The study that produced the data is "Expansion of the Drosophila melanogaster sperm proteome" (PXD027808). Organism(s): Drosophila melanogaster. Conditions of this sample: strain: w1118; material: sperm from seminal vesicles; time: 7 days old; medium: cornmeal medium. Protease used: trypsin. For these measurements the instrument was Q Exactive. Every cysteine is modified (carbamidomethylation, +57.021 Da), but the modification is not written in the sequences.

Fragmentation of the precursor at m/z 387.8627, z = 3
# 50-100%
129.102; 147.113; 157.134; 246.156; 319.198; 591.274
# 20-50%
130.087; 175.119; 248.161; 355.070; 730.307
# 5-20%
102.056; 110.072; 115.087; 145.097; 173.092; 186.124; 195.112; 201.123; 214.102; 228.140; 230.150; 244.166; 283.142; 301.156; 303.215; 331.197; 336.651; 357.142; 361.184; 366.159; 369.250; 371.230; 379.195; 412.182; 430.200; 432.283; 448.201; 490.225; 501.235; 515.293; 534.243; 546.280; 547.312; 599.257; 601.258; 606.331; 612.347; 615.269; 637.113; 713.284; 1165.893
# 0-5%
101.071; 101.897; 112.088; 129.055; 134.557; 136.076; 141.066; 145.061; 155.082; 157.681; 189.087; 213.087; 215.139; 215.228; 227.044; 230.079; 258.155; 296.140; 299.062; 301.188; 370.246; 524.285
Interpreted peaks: y1 147.11, y2 248.16, y3 319.20, y4 432.28, y5 547.31, b3 301.16, b4 430.20, b5 501.24, b6 615.27, b7 730.31, y1-H2O 129.10, y1-NH3 130.09, y2-H2O 230.15, y3-H2O 301.19, b3-H2O 283.14, b4-H2O 412.18, b7-NH3 713.28, b7-NH3++ 357.14, a2 145.06, immonium E 102.06
Shortlist: {"N[Deamidated]GKEANDIATK": "secure"}
Elemental formula: C47H80N14O20 | Mass error: -0.9 ppm | Bonds covered: 8 of 10 | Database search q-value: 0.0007 | Precursor neutral mass: 1160.566 Da | Residues the ladder does not order: N1-K3